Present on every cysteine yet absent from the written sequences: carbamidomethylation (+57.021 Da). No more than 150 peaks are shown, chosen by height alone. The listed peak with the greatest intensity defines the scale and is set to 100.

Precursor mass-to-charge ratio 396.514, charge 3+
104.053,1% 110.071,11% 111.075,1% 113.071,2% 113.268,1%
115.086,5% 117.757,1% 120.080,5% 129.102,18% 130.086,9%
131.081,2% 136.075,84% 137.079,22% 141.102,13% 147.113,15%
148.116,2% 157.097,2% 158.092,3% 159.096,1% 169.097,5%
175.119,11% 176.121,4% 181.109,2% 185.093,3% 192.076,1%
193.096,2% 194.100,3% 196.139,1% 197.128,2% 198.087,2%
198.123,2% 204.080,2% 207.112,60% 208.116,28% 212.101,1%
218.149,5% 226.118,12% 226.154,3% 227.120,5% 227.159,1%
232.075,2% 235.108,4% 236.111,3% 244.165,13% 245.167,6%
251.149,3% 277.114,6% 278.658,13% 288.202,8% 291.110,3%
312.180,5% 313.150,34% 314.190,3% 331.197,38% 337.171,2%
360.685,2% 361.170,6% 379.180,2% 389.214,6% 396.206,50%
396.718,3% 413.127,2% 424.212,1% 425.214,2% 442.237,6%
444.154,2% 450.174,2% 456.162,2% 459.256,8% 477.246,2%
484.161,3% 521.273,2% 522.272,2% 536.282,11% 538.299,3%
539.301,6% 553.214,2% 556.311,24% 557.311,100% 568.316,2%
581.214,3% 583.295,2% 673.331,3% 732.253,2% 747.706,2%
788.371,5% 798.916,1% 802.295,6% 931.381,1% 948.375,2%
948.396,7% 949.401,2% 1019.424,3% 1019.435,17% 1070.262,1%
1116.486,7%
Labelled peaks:
m/z 147.11: y(1) +K
m/z 218.15: y(2) +A
m/z 389.21: y(4) +GN
m/z 536.28: y(5) +F
m/z 337.17: y(6)++ +H
m/z 788.37: y(7) +D
m/z 948.40: y(8) +C
m/z 1019.44: y(9) +A
m/z 1116.49: y(10) +P
m/z 169.10: b(2) +AP
m/z 129.10: y(1)-H2O
m/z 130.09: y(1)-NH3
m/z 141.10: a(2)
m/z 110.07: Imm-H
m/z 120.08: Imm-F
m/z 111.08: Imm-H M+1
m/z 148.12: y(1) M+1
m/z 949.40: y(8) M+1
Leading candidate: APACDHFGNAK
Assignment confidence: 99%
Mods: only the fixed ones
Calculated mass: 1186.5189 Da
Cleavages seen: 9 of 10
Precursor neutral mass: 1186.520 Da
Residues whose order the peaks leave open: G8-N9

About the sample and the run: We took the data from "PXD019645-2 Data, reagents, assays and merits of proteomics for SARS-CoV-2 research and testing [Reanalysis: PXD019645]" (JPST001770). The proteins had been digested by trypsin. The instrument was Orbitrap Fusion Lumos.